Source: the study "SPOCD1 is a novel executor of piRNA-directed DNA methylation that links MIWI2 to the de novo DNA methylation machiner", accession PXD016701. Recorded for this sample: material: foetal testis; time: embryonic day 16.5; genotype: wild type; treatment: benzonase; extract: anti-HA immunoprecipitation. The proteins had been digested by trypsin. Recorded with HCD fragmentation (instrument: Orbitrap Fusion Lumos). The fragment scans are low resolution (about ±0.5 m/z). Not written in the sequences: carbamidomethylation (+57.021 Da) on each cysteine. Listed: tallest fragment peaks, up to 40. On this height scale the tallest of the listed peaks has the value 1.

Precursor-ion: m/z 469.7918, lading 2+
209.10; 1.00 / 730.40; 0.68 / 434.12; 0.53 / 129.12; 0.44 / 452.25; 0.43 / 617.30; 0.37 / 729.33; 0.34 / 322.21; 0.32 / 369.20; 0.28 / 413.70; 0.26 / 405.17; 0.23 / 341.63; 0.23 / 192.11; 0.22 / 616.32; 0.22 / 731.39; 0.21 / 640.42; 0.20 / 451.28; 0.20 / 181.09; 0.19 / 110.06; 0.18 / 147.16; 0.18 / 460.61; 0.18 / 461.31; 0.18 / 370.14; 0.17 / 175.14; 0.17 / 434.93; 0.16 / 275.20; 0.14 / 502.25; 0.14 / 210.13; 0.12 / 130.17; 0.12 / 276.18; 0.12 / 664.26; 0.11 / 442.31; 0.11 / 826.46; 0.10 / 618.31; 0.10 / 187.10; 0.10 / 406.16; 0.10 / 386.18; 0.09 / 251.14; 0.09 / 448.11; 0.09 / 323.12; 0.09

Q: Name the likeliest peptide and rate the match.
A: KGHDLLKK (very high)

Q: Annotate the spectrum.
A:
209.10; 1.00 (n/a) / 730.40; 0.68 (n/a) / 434.12; 0.53 (n/a) / 129.12; 0.44 (y1-18) / 452.25; 0.43 (n/a) / 617.30; 0.37 (n/a) / 729.33; 0.34 (n/a) / 322.21; 0.32 (n/a) / 369.20; 0.28 (n/a) / 413.70; 0.26 (n/a) / 405.17; 0.23 (n/a) / 341.63; 0.23 (n/a) / 192.11; 0.22 (n/a) / 616.32; 0.22 (y5) / 731.39; 0.21 (n/a) / 640.42; 0.20 (n/a) / 451.28; 0.20 (n/a) / 181.09; 0.19 (n/a) / 110.06; 0.18 (H immonium) / 147.16; 0.18 (y1) / 460.61; 0.18 (prec-18^2) / 461.31; 0.18 (n/a) / 370.14; 0.17 (n/a) / 175.14; 0.17 (n/a) / 434.93; 0.16 (n/a) / 275.20; 0.14 (y2) / 502.25; 0.14 (n/a) / 210.13; 0.12 (n/a) / 130.17; 0.12 (n/a) / 276.18; 0.12 (n/a) / 664.26; 0.11 (b6) / 442.31; 0.11 (n/a) / 826.46; 0.10 (n/a) / 618.31; 0.10 (n/a) / 187.10; 0.10 (n/a) / 406.16; 0.10 (n/a) / 386.18; 0.09 (n/a) / 251.14; 0.09 (y4^2) / 448.11; 0.09 (n/a) / 323.12; 0.09 (n/a)

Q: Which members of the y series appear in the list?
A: y1, y2, y4 and y5.